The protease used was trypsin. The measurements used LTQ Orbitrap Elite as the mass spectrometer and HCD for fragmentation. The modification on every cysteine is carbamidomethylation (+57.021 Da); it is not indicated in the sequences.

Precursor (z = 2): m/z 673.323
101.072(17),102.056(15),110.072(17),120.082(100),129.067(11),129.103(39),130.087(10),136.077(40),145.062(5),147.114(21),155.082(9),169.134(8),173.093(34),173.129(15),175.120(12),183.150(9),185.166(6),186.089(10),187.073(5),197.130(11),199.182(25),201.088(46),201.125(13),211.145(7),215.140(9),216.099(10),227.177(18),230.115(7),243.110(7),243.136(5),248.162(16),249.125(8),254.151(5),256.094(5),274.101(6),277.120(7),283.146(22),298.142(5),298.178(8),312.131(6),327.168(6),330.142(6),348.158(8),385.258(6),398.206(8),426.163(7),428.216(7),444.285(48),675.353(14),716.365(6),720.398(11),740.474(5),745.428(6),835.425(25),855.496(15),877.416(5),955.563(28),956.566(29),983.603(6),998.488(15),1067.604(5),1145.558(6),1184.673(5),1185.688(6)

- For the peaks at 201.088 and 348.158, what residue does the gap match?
  Subtraction gives 147.070, which matches the residue mass of phenylalanine (F) (147.068).

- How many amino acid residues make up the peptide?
  Residues: 11.

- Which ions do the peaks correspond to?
  y1 = 147.114, y2 = 248.162, y4 = 444.285, y6 = 720.398, y7 = 835.425, y8 = 998.488, y9 = 1145.558, b2 = 201.088, b3 = 348.158, y1-H2O = 129.103, y1-NH3 = 130.087, a2 = 173.093, internal-PV-CO = 169.134, internal-VT-CO = 173.129, internal-PV = 197.130, internal-VT = 201.125, internal-EF-CO = 249.125, internal-EF = 277.120, internal-PVT = 298.178, imm. E = 102.056, imm. F = 120.082, imm. Y = 136.077

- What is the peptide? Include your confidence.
  AEFYDFEPVTK
Conf.: 0.99

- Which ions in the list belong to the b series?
  b2 and b3.